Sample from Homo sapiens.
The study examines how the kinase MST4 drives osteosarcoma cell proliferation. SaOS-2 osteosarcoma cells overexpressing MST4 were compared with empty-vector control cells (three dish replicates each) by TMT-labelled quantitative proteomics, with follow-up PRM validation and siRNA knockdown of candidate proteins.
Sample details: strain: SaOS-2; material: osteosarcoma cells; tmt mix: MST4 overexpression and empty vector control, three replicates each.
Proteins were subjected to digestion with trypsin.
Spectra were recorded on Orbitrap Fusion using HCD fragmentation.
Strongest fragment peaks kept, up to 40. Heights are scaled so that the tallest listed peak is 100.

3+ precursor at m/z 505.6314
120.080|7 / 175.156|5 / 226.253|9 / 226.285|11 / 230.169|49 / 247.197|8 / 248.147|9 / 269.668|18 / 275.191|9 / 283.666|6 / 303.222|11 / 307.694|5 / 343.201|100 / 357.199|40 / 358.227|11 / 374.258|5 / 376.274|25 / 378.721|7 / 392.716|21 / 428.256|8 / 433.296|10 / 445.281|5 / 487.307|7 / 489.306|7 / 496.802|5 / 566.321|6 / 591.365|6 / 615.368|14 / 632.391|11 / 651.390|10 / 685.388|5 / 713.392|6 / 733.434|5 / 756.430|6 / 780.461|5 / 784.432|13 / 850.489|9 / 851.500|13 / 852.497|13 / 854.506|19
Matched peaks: 230.169 tag ion, 357.199 b4^2, 376.274 y1, 392.716 b5^2, 615.368 y3-17, 784.432 b5, 632.391 y3, 248.147 b2^2, 487.307 y2-17, 120.080 imm(F), 283.666 b3^2, 713.392 b4, 566.321 b3, 756.430 a5
Suggested sequence: [+229.1629]-AH[+57.0215]AFAVQQK[+229.1629] - 45%
Precursor neutral mass: 1513.872 Da